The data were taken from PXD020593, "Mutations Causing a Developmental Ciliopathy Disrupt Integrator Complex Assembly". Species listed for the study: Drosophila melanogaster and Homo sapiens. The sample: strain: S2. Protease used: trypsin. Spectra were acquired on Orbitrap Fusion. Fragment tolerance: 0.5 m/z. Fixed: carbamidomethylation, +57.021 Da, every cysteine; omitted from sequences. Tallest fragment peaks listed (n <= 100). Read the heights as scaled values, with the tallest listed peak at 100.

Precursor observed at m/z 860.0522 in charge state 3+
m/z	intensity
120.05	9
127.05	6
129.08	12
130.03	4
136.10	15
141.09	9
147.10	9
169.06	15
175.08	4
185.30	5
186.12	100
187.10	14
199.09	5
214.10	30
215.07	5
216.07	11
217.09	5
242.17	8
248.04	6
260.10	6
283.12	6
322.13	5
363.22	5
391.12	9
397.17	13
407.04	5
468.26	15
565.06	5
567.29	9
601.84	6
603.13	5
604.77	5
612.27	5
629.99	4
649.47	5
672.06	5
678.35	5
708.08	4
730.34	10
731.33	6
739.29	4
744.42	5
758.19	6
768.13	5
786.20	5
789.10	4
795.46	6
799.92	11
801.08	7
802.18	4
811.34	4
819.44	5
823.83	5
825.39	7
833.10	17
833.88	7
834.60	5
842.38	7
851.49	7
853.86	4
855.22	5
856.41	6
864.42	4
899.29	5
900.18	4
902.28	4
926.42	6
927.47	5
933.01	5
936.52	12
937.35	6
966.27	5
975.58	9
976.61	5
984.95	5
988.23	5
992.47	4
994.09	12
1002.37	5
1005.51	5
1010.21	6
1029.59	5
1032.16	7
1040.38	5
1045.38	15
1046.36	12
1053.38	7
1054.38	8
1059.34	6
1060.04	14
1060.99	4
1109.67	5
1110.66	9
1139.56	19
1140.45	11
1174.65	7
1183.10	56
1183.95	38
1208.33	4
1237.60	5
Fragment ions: [(147.10, "y(1)"), (260.10, "y(2)"), (397.17, "y(3)"), (468.26, "y(4)"), (567.29, "y(5)"), (730.34, "y(6)"), (1045.38, "y(9)"), (604.77, "y(10)^2"), (678.35, "y(11)^2"), (799.92, "y(13)^2"), (856.41, "y(14)^2"), (936.52, "y(15)^2"), (994.09, "y(16)^2"), (1139.56, "y(18)^2"), (1183.10, "y(19)^2"), (214.10, "b(2)"), (612.27, "b(10)^2"), (129.08, "y(1)-18"), (242.17, "y(2)-18"), (842.38, "y(7)-17"), (283.12, "b(3)-18"), (186.12, "a(2)"), (120.05, "immonium F"), (136.10, "immonium Y"), (731.33, "y(6) isotope"), (1046.36, "y(9) isotope")]
Assignment: NVSCMDCLKDFYGEEYVAHIK
Chance of being right: 0.99
Monoisotopic mass: 2577.1338 Da; Precursor error: +0.4 ppm; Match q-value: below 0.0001; Stretches of unproven order: N1-V2, C4-M5, K9-D10, G13-E15